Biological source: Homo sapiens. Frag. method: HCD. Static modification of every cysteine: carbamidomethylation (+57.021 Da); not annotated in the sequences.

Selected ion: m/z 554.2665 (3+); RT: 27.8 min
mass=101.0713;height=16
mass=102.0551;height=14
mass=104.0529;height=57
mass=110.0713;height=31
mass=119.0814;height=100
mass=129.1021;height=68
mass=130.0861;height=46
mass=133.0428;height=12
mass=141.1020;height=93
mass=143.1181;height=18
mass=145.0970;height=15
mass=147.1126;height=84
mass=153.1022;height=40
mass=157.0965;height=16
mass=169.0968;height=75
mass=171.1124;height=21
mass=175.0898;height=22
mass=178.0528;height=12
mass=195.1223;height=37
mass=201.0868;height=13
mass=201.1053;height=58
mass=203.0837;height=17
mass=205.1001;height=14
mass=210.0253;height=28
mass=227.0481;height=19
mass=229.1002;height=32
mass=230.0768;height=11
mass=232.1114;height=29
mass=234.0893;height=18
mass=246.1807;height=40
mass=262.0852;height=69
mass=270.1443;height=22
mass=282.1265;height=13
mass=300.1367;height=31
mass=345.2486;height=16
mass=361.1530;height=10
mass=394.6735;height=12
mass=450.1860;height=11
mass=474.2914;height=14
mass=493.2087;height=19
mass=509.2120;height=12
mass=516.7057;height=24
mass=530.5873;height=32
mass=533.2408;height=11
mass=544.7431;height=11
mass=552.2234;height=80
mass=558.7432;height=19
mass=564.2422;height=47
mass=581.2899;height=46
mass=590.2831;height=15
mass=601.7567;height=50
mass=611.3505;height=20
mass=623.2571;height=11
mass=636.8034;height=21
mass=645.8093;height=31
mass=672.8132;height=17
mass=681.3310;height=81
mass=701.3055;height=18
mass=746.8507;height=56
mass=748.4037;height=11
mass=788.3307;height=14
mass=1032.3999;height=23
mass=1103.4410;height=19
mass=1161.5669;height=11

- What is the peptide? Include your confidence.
  APMAEGGGQNHHEVVK - secure, 99%

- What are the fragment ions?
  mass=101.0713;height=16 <imm(Q)>
mass=102.0551;height=14 <imm(E)>
mass=104.0529;height=57 <imm(M)>
mass=110.0713;height=31 <imm(H)>
mass=119.0814;height=100 <unassigned>
mass=129.1021;height=68 <y1-H2O>
mass=130.0861;height=46 <y1-NH3>
mass=133.0428;height=12 <unassigned>
mass=141.1020;height=93 <a2>
mass=143.1181;height=18 <unassigned>
mass=145.0970;height=15 <unassigned>
mass=147.1126;height=84 <y1>
mass=153.1022;height=40 <unassigned>
mass=157.0965;height=16 <unassigned>
mass=169.0968;height=75 <b2>
mass=171.1124;height=21 <unassigned>
mass=175.0898;height=22 <MA-CO internal>
mass=178.0528;height=12 <unassigned>
mass=195.1223;height=37 <unassigned>
mass=201.0868;height=13 <AE internal>
mass=201.1053;height=58 <PM-CO internal>
mass=203.0837;height=17 <MA internal>
mass=205.1001;height=14 <unassigned>
mass=210.0253;height=28 <unassigned>
mass=227.0481;height=19 <unassigned>
mass=229.1002;height=32 <PM internal>
mass=230.0768;height=11 <unassigned>
mass=232.1114;height=29 <unassigned>
mass=234.0893;height=18 <unassigned>
mass=246.1807;height=40 <y2>
mass=262.0852;height=69 <unassigned>
mass=270.1443;height=22 <unassigned>
mass=282.1265;height=13 <b3-H2O>
mass=300.1367;height=31 <b3>
mass=345.2486;height=16 <y3>
mass=361.1530;height=10 <unassigned>
mass=394.6735;height=12 <unassigned>
mass=450.1860;height=11 <unassigned>
mass=474.2914;height=14 <y4>
mass=493.2087;height=19 <unassigned>
mass=509.2120;height=12 <unassigned>
mass=516.7057;height=24 <unassigned>
mass=530.5873;height=32 <y15+++>
mass=533.2408;height=11 <unassigned>
mass=544.7431;height=11 <unassigned>
mass=552.2234;height=80 <unassigned>
mass=558.7432;height=19 <unassigned>
mass=564.2422;height=47 <unassigned>
mass=581.2899;height=46 <y11++>
mass=590.2831;height=15 <unassigned>
mass=601.7567;height=50 <unassigned>
mass=611.3505;height=20 <y5>
mass=623.2571;height=11 <unassigned>
mass=636.8034;height=21 <y12-H2O++>
mass=645.8093;height=31 <y12++>
mass=672.8132;height=17 <y13-NH3++>
mass=681.3310;height=81 <y13++>
mass=701.3055;height=18 <unassigned>
mass=746.8507;height=56 <y14++>
mass=748.4037;height=11 <y6>
mass=788.3307;height=14 <unassigned>
mass=1032.3999;height=23 <unassigned>
mass=1103.4410;height=19 <unassigned>
mass=1161.5669;height=11 <y11>